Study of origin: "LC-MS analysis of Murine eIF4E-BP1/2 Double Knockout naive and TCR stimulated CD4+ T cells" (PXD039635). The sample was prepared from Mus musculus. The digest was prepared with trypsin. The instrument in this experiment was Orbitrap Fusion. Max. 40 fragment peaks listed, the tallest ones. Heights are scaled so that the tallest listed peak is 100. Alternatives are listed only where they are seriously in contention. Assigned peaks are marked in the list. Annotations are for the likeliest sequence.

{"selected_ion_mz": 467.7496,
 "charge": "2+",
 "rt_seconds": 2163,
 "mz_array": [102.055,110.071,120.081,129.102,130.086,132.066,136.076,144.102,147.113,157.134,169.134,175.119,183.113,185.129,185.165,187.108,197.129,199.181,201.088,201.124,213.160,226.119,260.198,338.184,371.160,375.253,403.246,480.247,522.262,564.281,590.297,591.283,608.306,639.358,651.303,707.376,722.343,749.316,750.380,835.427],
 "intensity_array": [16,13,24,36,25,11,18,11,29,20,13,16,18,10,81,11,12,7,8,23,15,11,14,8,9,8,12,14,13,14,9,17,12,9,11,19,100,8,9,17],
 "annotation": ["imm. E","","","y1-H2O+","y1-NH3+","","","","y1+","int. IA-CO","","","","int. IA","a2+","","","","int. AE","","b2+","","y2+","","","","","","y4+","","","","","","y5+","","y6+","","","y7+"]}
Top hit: VIAEC(cm)TLK - 99%
Molecular formula: C40H71N9O14S
Calculated mass: 933.4841 Da
Cleavages seen: 6 of 7
Species: Mus musculus
Order taken from the database: C5-T6